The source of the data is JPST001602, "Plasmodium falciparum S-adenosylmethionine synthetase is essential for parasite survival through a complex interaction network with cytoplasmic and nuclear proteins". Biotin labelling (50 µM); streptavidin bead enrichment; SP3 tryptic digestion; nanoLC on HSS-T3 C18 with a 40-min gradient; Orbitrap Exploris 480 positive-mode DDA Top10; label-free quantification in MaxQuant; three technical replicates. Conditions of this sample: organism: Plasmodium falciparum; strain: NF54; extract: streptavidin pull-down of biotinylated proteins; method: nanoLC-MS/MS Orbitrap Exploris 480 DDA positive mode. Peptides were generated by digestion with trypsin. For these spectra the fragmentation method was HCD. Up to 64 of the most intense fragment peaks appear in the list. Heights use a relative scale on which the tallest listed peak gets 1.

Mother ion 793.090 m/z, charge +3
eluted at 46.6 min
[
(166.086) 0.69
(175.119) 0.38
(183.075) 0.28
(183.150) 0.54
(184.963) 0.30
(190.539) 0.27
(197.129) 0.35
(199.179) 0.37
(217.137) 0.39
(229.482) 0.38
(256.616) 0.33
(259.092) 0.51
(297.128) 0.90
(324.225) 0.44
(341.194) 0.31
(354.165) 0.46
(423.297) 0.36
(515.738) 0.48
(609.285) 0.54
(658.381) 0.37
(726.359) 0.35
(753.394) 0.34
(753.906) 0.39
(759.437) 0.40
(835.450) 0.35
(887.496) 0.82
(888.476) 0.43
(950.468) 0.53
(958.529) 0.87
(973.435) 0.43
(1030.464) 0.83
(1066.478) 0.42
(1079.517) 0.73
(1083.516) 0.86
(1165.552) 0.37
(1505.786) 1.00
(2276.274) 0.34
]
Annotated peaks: 175.12 (y1), 658.38 (y5), 759.44 (y6), 887.50 (y7), 958.53 (y8), 609.29 (b5), 835.45 (b7), 950.47 (b8), 1079.52 (b9)
Best hit: N(deam)GHWILLDEINLAQTEILQR (confidence 85%) or something unlisted (confidence 15%)
Calculated monoisotopic mass: 2376.2438 Da | Bond coverage: 9 of 19 | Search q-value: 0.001 | Neutral mass: 2376.248 Da | Order not fixed by the main ion series: N1-I5, I10-L12, E16-Q19